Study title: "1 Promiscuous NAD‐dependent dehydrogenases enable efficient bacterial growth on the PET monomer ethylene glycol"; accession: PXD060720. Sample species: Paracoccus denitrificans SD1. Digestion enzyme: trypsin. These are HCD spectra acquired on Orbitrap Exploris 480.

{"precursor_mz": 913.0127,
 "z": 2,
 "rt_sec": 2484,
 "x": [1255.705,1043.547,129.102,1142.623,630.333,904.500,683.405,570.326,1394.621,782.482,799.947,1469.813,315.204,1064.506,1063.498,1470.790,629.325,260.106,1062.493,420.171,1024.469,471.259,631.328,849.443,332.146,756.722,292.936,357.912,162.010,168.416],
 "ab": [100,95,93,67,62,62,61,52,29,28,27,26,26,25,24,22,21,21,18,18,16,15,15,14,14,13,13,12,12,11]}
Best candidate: GGIKDVLVTNEVREPAK (90%)
Modified residues: none
Elemental formula: C79H137N23O26
Calculated mass: 1824.0105 Da
Precursor mass error: +0.2 ppm
Bonds covered: 6 of 16
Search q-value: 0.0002
Neutral mass: 1824.011 Da
Residues whose order the peaks leave open: G1-K4, T9-E14, P15-K17
Assigned peaks:
y3: 315.20
y9: 1043.55
y10: 1142.62
y11: 1255.71
y13: 1469.81
b5: 471.26
b6: 570.33
b7: 683.41
b8: 782.48
y1-H2O: 129.10
precursor-NH3(2+): 904.50